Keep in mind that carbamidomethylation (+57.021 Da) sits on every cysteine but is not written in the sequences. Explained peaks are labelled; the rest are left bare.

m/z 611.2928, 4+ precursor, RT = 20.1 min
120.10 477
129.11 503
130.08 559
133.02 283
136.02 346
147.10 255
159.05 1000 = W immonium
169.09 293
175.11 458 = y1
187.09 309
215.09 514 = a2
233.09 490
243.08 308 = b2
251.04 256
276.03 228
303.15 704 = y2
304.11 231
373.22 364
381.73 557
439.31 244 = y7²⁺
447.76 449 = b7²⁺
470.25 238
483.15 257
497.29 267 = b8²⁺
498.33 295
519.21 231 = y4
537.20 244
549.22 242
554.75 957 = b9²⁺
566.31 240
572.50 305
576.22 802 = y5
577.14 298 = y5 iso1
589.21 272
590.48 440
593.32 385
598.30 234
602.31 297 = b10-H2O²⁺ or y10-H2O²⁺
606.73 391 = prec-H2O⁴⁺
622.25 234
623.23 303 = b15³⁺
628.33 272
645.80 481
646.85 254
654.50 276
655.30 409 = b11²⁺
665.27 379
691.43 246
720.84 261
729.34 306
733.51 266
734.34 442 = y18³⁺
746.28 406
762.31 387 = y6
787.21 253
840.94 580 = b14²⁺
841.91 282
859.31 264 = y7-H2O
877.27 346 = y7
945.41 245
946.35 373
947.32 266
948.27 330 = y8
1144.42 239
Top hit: LEEDRHNVDISWADWGTDKR, very high, 99%
Modifications: none; Elemental formula: C105H156N32O36; Theoretical neutral mass: 2441.1360 Da; Precursor error: +2.5 ppm; Share of listed intensity explained: 43%; Bond coverage: 12 of 19; Protein match: BRMS1 transcriptional repressor (Brms1, Q9VYI2); Position in protein: 166-185; Species: Drosophila melanogaster; Precursor neutral mass: 2441.142 Da; Order not shown by the fragments: L1-E2, E3-N7, I10-S11, T17-D18

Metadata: The study's record names Drosophila melanogaster and Homo sapiens. Experimental condition: strain: S2. Enzyme used for proteolysis: trypsin. The mass spectrometer used for acquisition was Orbitrap Fusion. Expect fragment mass errors of up to 0.5 m/z.